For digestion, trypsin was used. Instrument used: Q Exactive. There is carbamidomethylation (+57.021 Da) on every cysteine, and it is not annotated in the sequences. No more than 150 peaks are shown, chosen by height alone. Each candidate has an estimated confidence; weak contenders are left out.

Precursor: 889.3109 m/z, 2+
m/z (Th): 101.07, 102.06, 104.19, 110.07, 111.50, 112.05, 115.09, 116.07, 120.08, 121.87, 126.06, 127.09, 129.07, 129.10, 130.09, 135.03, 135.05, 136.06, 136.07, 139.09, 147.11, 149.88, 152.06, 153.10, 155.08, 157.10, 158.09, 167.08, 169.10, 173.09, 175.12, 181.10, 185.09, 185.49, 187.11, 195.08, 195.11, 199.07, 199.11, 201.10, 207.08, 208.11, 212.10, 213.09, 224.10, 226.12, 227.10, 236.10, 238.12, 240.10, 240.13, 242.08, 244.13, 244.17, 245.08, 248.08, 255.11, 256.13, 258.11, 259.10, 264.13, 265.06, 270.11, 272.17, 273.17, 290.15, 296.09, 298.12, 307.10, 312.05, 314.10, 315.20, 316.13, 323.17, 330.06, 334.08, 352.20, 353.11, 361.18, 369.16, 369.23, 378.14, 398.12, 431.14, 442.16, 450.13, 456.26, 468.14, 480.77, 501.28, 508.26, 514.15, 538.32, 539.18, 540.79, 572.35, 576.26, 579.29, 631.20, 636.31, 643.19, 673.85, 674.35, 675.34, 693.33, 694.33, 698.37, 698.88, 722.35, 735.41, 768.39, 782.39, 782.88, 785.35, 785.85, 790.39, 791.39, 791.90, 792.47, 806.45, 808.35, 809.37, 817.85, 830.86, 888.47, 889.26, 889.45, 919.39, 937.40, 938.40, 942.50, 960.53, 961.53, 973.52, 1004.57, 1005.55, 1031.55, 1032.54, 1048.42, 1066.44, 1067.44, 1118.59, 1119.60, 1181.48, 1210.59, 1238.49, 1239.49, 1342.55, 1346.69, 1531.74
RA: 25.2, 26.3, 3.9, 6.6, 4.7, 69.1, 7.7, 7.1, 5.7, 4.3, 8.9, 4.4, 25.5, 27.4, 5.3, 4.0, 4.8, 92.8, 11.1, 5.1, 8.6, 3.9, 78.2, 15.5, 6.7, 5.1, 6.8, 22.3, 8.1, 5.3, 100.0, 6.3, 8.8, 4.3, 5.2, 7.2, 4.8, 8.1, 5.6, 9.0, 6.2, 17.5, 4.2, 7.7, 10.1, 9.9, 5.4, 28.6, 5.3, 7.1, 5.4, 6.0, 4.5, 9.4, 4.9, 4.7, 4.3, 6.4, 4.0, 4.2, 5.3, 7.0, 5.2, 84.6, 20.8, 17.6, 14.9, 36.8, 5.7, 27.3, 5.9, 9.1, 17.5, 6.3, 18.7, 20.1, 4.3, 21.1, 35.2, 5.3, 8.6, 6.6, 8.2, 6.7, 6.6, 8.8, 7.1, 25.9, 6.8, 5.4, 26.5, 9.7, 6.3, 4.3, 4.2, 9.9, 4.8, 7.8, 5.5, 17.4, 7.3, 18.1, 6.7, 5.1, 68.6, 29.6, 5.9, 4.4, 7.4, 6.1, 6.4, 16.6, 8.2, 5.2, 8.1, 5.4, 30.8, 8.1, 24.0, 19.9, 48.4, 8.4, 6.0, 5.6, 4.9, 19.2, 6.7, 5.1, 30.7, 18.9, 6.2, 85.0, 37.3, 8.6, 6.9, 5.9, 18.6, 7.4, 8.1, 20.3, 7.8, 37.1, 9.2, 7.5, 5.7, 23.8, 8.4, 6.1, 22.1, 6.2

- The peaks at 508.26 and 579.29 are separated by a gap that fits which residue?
  Gap: 71.03 | Match: alanine (A) | Residue mass: 71.04

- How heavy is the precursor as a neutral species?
  1776.607 Da, which is the difference m/z − 1.00728 multiplied by 2.

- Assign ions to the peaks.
  175.12 is y1, 290.15 is y2, 361.18 is y3, 508.26 is y4, 579.29 is y5, 636.31 is y6, 693.33 is y7, 808.35 is y8, 937.40 is y9, 1066.44 is y10, 1181.48 is y11, 1238.49 is y12, 129.07 is b2, 258.11 is b3, 158.09 is y1-NH3, 919.39 is y9-H2O, 1048.42 is y10-H2O, 240.10 is b3-H2O, 442.16 is b5-H3PO4, 101.07 is a2, 102.06 is imm E, 120.08 is imm F, 694.33 is y7+i, 938.40 is y9+i, 1067.44 is y10+i, 1239.49 is y12+i

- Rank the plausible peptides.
  GAES[+79.9663]DGDEEDGGAFADR - 0.99

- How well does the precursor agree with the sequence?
  Taking 889.3129 as the calculated m/z, the error equals -2.2 ppm.

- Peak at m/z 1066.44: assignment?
  The peak at m/z 1066.44 is assigned to y10, which represents the last 10 residues (EEDGGAFADR), charge 1+.

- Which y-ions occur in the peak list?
  y1, y2, y3, y4, y5, y6, y7, y8, y9, y10, y11 and y12.